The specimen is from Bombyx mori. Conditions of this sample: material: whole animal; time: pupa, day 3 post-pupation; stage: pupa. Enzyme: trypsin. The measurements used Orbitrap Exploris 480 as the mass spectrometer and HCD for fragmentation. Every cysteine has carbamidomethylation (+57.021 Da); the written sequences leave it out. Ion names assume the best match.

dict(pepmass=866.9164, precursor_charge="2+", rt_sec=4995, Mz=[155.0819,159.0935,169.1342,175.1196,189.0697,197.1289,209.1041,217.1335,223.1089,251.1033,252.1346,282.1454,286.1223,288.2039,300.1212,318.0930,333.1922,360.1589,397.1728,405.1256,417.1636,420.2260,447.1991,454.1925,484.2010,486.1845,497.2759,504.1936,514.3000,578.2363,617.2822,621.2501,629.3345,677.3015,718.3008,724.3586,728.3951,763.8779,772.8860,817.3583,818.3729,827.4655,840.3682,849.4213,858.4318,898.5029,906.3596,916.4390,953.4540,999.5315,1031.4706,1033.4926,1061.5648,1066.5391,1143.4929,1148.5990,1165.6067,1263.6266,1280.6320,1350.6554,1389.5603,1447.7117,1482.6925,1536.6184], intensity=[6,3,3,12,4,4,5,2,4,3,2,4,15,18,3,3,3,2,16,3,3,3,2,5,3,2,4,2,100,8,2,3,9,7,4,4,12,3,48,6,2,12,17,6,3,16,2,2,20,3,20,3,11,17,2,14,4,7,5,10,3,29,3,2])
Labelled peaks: y1 (175.12) | y2 (288.20) | y4 (514.30) | y6 (728.40) | y7 (827.47) | y8 (898.50) | y9 (1061.56) | y10 (1148.60) | y11 (1263.63) | y12 (1350.66) | y13 (1447.71) | y13(2+) (724.36) | y14(2+) (772.89) | b2 (189.07) | b3 (286.12) | y4-17 (497.28) | y14-18(2+) (763.88) | int GP (155.08) | int SY-28 (223.11) | int SY (251.10) | int GPP (252.13) | int PPS (282.15) | int PSD (300.12) | int PPSD (397.17) | int PSDSYA (621.25)
Putative IDs:
- MGPPSDSYAVVDPELR: 99%
Monoisotopic mass: 1731.8138 Da
Intensity explained: 65%
Protein match: Glucose-methanol-choline oxidoreductase N-terminal domain-containing protein (A0A8R1WIU0)
Order not fixed by the main ion series: M1-G2, V11-D12, P13-E14